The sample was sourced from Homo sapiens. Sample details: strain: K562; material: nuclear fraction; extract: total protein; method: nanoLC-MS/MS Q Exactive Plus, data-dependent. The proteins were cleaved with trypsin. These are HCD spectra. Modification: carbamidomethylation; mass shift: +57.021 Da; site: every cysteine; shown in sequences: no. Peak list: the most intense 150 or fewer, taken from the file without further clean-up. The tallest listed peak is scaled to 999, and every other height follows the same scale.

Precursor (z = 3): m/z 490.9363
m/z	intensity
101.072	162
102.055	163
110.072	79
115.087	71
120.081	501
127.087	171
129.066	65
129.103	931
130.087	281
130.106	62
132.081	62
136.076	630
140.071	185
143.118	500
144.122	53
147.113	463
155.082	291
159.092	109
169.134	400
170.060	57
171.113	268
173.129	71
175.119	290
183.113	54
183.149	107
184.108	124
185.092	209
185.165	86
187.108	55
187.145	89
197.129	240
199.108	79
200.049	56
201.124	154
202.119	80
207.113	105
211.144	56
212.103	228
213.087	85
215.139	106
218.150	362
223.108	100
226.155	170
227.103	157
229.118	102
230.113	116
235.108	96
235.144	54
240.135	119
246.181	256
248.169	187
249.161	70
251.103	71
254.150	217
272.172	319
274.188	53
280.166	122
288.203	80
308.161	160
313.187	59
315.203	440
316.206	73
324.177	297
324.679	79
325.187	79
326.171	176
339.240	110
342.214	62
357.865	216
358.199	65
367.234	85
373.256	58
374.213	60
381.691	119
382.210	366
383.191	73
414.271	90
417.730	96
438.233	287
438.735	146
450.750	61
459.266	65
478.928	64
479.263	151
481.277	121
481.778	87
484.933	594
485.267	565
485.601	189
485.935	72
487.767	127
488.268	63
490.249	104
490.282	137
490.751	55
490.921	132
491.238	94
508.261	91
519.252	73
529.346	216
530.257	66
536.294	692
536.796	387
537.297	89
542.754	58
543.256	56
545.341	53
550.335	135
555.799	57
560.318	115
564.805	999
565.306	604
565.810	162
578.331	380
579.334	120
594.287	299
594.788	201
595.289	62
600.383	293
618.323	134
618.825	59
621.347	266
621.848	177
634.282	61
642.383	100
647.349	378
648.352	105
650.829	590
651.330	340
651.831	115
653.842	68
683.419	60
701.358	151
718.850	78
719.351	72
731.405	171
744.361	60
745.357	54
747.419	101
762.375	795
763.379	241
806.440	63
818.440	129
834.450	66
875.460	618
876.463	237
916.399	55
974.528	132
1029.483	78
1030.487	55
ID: QTLGPVLDSGREAK [0.99]
PTMs: none; Elemental formula: C62H107N19O22; Monoisotopic mass: 1469.7838 Da; Precursor mass error: +2.2 ppm; Backbone bonds with an ion: 10 of 13; Source protein: Oxysterol-binding protein-related protein 3 (OSBPL3, Q9H4L5); Location: 496-509; Organism: Homo sapiens; Order taken from the database: Q1-T2, G10-E12
Annotation: 564.81 y11(2+), 129.10 y1-H2O, 762.38 y7, 536.29 y10(2+), 875.46 y8, 565.31 y11(2+) isotope, 484.93 parent-H2O(3+), 485.27 parent-H2O(3+) isotope, 143.12 int(LG-CO), 147.11 y1, 315.20 a3, 169.13 int(PV-CO), 536.80 y10(2+) isotope, 578.33 b6-H2O, 647.35 y6, 382.21 b4-H2O, 218.15 y2, 324.18 y6(2+), 155.08 int(GP), 438.23 y8(2+), 130.09 y1-NH3, 171.11 int(LG), 621.35 y12(2+), 763.38 y7 isotope, 197.13 int(PV), 876.46 y8 isotope, 212.10 b2-H2O, 254.15 int(GPV), 485.60 parent-H2O(3+) 2nd isotope, 621.85 y12(2+) isotope, 326.17 b3-NH3, 127.09 int(GP-CO), 102.06 immonium E, 565.81 y11(2+) 2nd isotope, 101.07 a1, 201.12 y2-NH3, 479.26 b5-H2O, 438.74 y8(2+) isotope, 618.32 b12-H2O(2+), 974.53 y9, 487.77 y9(2+), 579.33 b6-H2O isotope, 381.69 y7(2+), 230.11 b2, 560.32 y5, 215.14 int(TL), 648.35 y6 isotope, 229.12 int(LD), 187.15 int(TL-CO), 537.30 y10(2+) 2nd isotope, 367.23 int(LGPV), 213.09 b2-NH3, 202.12 a2, 324.68 y6(2+) isotope, 325.19 b3-H2O, 316.21 a3 isotope, 383.19 b4-NH3, 485.94 parent-H2O(3+) 3rd isotope, 653.84 b13-H2O(2+), 488.27 y9(2+) isotope, 806.44 b8-H2O, 130.11 y1-H2O isotope, 744.36 y7-H2O, 618.83 b12-H2O(2+) isotope, 555.80 y11-H2O(2+), 745.36 y7-H2O isotope, 144.12 int(LG-CO) isotope